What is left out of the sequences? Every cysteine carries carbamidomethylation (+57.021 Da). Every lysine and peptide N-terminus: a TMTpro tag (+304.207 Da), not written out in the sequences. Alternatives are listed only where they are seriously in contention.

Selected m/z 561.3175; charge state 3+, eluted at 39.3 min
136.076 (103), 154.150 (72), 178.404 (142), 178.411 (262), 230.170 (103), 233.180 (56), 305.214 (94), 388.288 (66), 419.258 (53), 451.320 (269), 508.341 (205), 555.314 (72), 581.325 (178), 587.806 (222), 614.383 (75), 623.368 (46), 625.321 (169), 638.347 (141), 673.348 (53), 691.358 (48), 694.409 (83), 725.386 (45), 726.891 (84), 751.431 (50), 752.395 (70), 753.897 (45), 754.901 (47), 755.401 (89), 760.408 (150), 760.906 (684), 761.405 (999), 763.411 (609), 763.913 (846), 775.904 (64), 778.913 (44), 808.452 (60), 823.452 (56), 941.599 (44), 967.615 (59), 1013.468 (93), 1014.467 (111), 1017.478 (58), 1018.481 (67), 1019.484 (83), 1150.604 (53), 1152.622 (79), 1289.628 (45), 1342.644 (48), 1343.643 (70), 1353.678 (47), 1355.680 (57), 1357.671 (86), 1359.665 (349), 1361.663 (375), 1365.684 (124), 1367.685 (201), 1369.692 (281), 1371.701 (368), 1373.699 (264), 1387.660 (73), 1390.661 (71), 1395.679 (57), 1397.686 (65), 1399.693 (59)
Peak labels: 451.320 -> y1, 508.341 -> y2, 1150.604 -> y8, 419.258 -> b1, 555.314 -> prec-H2O+++, 305.214 -> intact tag
First choice: NLSTFAVDGK with a sodium ion in place of a proton (+21.982 Da); the site is not settled
Est. probability: 0.35

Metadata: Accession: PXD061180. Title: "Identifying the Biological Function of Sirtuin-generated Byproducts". Taxon: Homo sapiens. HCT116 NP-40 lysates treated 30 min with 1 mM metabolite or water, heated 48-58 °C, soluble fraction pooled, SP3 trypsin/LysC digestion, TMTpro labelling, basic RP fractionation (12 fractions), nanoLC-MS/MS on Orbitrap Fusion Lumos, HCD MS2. The sample: strain: HCT116; material: cell lysate; extract: soluble fraction after 48-58 °C heat gradient; multiplexed treatments: water control, O-acetyl-ADP-ribose, ADP-ribose, nicotinamide, NAD, AMP (1 mM each). Proteolysis: trypsin. Mass spectrometer Orbitrap Fusion Lumos, fragmentation HCD.